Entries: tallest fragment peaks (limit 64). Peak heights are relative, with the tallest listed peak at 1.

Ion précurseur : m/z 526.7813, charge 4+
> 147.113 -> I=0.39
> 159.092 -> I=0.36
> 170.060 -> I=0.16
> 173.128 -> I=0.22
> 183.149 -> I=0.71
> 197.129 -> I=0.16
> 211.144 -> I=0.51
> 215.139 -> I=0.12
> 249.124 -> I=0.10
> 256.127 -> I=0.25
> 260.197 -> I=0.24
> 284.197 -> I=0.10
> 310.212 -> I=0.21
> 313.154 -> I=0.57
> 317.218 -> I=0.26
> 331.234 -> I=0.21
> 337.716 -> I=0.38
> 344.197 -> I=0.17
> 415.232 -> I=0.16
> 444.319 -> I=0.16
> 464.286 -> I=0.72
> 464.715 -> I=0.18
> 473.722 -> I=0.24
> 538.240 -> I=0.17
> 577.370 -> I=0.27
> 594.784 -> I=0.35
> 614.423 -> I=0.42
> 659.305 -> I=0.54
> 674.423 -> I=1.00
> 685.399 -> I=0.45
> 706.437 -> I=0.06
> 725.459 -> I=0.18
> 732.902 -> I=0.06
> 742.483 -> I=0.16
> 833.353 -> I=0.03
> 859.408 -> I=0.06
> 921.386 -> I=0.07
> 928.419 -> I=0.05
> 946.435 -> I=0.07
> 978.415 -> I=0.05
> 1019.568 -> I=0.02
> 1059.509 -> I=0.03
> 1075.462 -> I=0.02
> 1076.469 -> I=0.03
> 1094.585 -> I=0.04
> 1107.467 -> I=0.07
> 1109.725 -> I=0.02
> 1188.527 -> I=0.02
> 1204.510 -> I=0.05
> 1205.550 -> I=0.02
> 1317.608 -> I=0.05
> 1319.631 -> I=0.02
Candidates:
1. IPWHMGHSIEEIPIFGLK (almost certain)
Modified residues: none
Molecular formula: C100H150N24O24S
Theoretical neutral mass: 2103.0976 Da
Precursor error: -0.7 ppm
Share of listed intensity explained: 60%
Bond coverage: 12 of 17
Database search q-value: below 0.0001
Precursor neutral mass: 2103.096 Da
Order not shown by the fragments: I1-P2, W3-H7
Fragment matches:
> 147.113 -> I=0.39 <y1>
> 159.092 -> I=0.36 <immonium W>
> 170.060 -> I=0.16 <?>
> 173.128 -> I=0.22 <?>
> 183.149 -> I=0.71 <a2>
> 197.129 -> I=0.16 <?>
> 211.144 -> I=0.51 <b2>
> 215.139 -> I=0.12 <?>
> 249.124 -> I=0.10 <?>
> 256.127 -> I=0.25 <?>
> 260.197 -> I=0.24 <y2>
> 284.197 -> I=0.10 <?>
> 310.212 -> I=0.21 <?>
> 313.154 -> I=0.57 <?>
> 317.218 -> I=0.26 <y3>
> 331.234 -> I=0.21 <?>
> 337.716 -> I=0.38 <y6++>
> 344.197 -> I=0.17 <?>
> 415.232 -> I=0.16 <int. PIFG>
> 444.319 -> I=0.16 <?>
> 464.286 -> I=0.72 <y4>
> 464.715 -> I=0.18 <b8-H2O++>
> 473.722 -> I=0.24 <b8++>
> 538.240 -> I=0.17 <?>
> 577.370 -> I=0.27 <y5>
> 594.784 -> I=0.35 <b10++>
> 614.423 -> I=0.42 <?>
> 659.305 -> I=0.54 <b11++>
> 674.423 -> I=1.00 <y6>
> 685.399 -> I=0.45 <?>
> 706.437 -> I=0.06 <?>
> 725.459 -> I=0.18 <?>
> 732.902 -> I=0.06 <?>
> 742.483 -> I=0.16 <?>
> 833.353 -> I=0.03 <?>
> 859.408 -> I=0.06 <b7>
> 921.386 -> I=0.07 <?>
> 928.419 -> I=0.05 <b8-H2O>
> 946.435 -> I=0.07 <b8>
> 978.415 -> I=0.05 <?>
> 1019.568 -> I=0.02 <?>
> 1059.509 -> I=0.03 <b9>
> 1075.462 -> I=0.02 <?>
> 1076.469 -> I=0.03 <?>
> 1094.585 -> I=0.04 <?>
> 1107.467 -> I=0.07 <?>
> 1109.725 -> I=0.02 <?>
> 1188.527 -> I=0.02 <?>
> 1204.510 -> I=0.05 <?>
> 1205.550 -> I=0.02 <?>
> 1317.608 -> I=0.05 <b11>
> 1319.631 -> I=0.02 <?>

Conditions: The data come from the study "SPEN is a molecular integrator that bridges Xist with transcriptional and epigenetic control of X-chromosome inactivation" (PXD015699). Biological source: Mus musculus. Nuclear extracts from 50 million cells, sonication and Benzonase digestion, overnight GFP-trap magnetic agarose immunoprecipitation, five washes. The sample: material: nuclear extract; extract: GFP-trap immunoprecipitate. Protease for the digest: trypsin. Setup: Q Exactive HF-X, HCD.